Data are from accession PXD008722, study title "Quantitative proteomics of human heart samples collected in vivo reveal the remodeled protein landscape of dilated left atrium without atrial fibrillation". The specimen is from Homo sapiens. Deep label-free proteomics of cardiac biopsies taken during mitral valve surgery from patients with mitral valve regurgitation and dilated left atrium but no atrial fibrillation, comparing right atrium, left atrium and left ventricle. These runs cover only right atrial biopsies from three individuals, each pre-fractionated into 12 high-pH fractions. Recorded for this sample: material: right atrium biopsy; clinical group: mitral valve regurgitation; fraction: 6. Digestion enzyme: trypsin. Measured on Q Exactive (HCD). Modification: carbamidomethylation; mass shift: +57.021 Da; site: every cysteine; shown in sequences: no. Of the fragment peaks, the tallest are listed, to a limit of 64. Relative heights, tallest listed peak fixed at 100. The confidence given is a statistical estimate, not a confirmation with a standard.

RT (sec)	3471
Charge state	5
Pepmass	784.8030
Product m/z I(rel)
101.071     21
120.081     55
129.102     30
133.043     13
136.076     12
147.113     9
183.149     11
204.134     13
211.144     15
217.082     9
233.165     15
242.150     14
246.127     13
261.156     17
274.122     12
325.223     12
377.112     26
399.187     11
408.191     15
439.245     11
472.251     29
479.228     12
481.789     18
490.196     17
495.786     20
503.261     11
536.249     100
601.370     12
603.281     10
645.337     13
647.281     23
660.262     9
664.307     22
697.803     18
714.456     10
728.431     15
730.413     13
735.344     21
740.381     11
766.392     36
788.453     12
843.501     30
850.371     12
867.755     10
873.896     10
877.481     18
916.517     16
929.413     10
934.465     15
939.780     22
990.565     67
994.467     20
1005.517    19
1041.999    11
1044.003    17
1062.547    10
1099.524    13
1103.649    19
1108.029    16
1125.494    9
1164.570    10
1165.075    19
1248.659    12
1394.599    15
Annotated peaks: 147.113 (y1), 261.156 (y2), 408.191 (y3), 479.228 (y4), 536.249 (y5), 664.307 (y6), 735.344 (y7), 850.371 (y8), 1125.494 (y11), 1394.599 (y14), 697.803 (y14^2), 873.896 (y17^2), 994.467 (y19^2), 1044.003 (y20^2), 1108.029 (y21^2), 1164.570 (y22^2), 867.755 (y24^3), 939.780 (y26^3), 211.144 (b2), 601.370 (b5), 714.456 (b6), 843.501 (b7), 990.565 (b8), 495.786 (b8^2), 1103.649 (b9), 740.381 (b12^2), 1062.547 (b28^3), 129.102 (y1-H2O), 472.251 (y5-CH4SO), 647.281 (y6-NH3), 929.413 (y18-NH3^2), 1099.524 (y21-NH3^2), 183.149 (a2), 217.082 (SE internal), 242.150 (IQ internal), 246.127 (CI-CO internal), 274.122 (CI internal), 325.223 (PVK internal), 377.112 (SEC internal), 490.196 (ISEC internal), 730.413 (PVKYLE internal), 101.071 (immonium Q), 120.081 (immonium F), 133.043 (immonium C(cam)), 136.076 (immonium Y), 1165.075 (y22^2 13C)
Match: IPVKYLEFISECIIQVLQSKHPGDFGADAQGAM(+15.99)NK (99%)
Calculated monoisotopic mass: 3918.9648 Da | Error: +3.5 ppm | Cleavages seen: 23 of 34 | From protein: Myoglobin (MB, P02144) | Protein positions: 100-134 | Taxon: Homo sapiens